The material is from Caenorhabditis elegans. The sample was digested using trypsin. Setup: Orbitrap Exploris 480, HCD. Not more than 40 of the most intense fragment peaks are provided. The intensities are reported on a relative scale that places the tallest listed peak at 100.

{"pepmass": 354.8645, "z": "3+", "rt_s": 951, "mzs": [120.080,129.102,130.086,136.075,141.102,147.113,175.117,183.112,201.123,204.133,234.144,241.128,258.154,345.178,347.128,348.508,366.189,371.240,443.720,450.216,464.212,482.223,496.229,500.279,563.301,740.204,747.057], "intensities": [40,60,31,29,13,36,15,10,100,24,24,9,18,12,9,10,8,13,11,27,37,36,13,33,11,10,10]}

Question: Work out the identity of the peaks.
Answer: 129.102 (y1-H2O), 130.086 (y1-NH3), 147.113 (y1), 234.144 (y2), 241.128 (b2-NH3), 258.154 (b2), 345.178 (y3-H2O), 371.240 (b3), 450.216 (y4), 500.279 (b4), 563.301 (y5)

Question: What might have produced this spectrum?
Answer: {"TRIELSESK": 0.99}

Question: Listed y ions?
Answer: y1, y2, y4 and y5.